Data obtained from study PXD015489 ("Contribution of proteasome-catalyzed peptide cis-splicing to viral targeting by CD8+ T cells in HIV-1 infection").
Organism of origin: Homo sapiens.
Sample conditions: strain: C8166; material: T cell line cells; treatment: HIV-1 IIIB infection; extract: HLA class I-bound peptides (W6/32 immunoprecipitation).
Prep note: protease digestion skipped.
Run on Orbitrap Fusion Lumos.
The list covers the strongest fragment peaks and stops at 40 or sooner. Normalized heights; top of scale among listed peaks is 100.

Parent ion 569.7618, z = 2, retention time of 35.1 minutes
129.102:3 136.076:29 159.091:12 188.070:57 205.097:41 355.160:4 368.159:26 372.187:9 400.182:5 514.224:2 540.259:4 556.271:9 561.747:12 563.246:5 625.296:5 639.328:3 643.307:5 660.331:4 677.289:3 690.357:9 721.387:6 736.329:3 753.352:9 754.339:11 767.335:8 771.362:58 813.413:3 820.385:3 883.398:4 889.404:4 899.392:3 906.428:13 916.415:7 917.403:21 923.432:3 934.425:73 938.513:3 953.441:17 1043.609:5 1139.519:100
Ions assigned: imm Y 136.076; imm W 159.091; y(1) 205.097; b(3)-17 355.160; y(2) 368.159; b(3) 372.187; int(PSSQ) 400.182; b(5) 556.271; int(PSSQY) 563.246; b(6)-18 625.296; b(6) 643.307; b(7)-18 753.352; b(7)-17 754.339; y(6) 767.335; b(7) 771.362; a(8) 906.428; b(8)-18 916.415; b(8)-17 917.403; b(8) 934.425
Best match: KENPSSQYW, near certain
PTMs: none
Calculated monoisotopic mass: 1137.5091 Da
Mass error: -0.0 ppm
Bonds covered: 5 of 8
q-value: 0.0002
Measured neutral mass: 1137.509 Da